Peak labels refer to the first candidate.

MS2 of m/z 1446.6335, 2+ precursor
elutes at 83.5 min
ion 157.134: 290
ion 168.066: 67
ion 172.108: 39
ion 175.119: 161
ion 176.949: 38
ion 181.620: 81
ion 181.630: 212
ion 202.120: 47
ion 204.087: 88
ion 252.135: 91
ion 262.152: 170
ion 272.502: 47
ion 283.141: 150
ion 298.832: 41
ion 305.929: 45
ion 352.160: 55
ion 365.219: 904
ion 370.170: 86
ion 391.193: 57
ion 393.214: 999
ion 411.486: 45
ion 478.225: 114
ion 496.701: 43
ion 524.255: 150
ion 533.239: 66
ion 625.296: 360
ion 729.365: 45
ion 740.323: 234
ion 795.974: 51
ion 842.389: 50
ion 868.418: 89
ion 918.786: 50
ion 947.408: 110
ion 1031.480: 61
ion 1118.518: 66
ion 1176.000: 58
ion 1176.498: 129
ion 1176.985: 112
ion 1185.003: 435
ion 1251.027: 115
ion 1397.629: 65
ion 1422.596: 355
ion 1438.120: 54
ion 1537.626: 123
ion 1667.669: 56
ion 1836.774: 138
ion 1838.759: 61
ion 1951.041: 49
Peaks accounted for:
y1: 175.119
y2: 262.152
y3: 391.193
y4: 478.225
y5: 625.296
y6: 740.323
y7: 868.418
y8: 1031.480
y9: 1118.518
y12: 1422.596
y13: 1537.626
y16: 1836.774
y21^2: 1185.003
b4: 393.214
b5: 524.255
y21-18^2: 1176.000
y21-17^2: 1176.498
a3: 252.135
a4: 365.219
parent-17^2: 1438.120
int(PGQ): 283.141
int(PGQS): 370.170
int(PGQSY): 533.239
Top candidate: [-17.0265]-QPAIMPGQSYGLEDGSC[+57.0215]SYKDFSESR
Estimated confidence: secure, 99%
Lower-ranked matches: none
Elemental formula: C123H182N32O45S2
Calculated mass: 2891.2378 Da
Precursor error: +5.1 ppm
Intensity explained: 73%
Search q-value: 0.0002
Order not fixed by the main ion series: Q1-I4, P6-Y10, G11-E13, G15-C17

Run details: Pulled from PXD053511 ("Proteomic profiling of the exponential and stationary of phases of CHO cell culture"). Material from Cricetulus griseus was analysed. The sample: strain: CHO-K1GS (non-antibody producing); material: cell pellet; medium: CD FortiCHO with 4 mM L-glutamine; treatment: cycloheximide before harvest; dose: 100 µg/ml for 5 min; time: 96 h (exponential phase). Proteolytic enzyme: trypsin. Fragmentation by HCD; spectra measured on Orbitrap Eclipse.